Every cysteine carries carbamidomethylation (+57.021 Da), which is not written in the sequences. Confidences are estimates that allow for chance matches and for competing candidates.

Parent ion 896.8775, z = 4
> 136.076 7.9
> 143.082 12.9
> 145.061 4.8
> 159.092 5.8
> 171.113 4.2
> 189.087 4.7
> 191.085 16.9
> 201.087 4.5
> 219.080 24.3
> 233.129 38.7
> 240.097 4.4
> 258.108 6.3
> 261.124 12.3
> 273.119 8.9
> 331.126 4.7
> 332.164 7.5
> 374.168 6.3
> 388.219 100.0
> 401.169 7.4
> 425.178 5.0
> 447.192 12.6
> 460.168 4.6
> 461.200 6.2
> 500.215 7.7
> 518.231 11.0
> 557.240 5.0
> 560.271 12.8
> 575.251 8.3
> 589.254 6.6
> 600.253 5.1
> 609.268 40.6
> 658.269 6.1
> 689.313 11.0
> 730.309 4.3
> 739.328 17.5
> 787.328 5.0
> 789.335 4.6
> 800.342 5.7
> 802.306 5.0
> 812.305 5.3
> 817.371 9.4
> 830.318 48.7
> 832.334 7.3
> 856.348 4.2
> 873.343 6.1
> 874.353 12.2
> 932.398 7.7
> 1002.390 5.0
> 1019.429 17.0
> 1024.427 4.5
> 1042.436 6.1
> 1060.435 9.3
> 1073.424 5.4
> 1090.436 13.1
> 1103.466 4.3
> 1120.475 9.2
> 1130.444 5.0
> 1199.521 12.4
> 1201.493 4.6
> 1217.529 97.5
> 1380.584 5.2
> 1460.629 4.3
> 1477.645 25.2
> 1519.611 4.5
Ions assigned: y(4) at 388.219, y(6) +GD at 560.271, y(7) +E at 689.313, y(8) +Q at 817.371, y(9) +D at 932.398, y(10) +S at 1019.429, y(11) +T at 1120.475, y(12) +P at 1217.529, y(12)++ at 609.268, y(13) +Y at 1380.584, y(14) +P at 1477.645, y(14)++ at 739.328, b(2) +SM at 219.080, b(3) +L at 332.164, b(4) +D at 447.192, b(5) +A at 518.231, b(6) +G at 575.251, b(8) +PD at 787.328, b(9) +S at 874.353, b(10) +W at 1060.435, b(15) at 1519.611, y(8)-NH3 at 800.342, y(12)-H2O at 1199.521, y(14)-NH3 at 1460.629, b(5)-H2O at 500.215, b(6)-H2O at 557.240, b(9)-H2O at 856.348, b(10)-H2O at 1042.436, a(2) at 191.085, GS internal at 145.061, ST internal at 189.087, AE internal at 201.087, PY-CO internal at 233.129, EQ-H2O internal at 240.097, EQ internal at 258.108, PY internal at 261.124, SGQ internal at 273.119, SDQ internal at 331.126, TSGQ internal at 374.168, PTSD internal at 401.169, SDQE internal at 460.168, PTSDQE internal at 658.269, imm. Y at 136.076, imm. W at 159.092
Possible sequences:
1. SMLDAGPDSWGSDAEQSTSGQPYPTSDQEGDPGSK: 0.99
Modifications: none; Elemental formula: C147H218N40O63S; Mass error: +0.1 ppm; Explained intensity: 80%; Backbone bonds with an ion: 19 of 34; Protein match: Ligand-dependent corepressor (LCOR, Q96JN0); Location: 303-337; Order not fixed by the main ion series: S1-M2, P7-D8, G11-E15, Q16-Q21, G30-D31, P32-K35

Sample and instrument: Sample organism: Homo sapiens. Peptides were generated by digestion with trypsin. Fragmentation = HCD.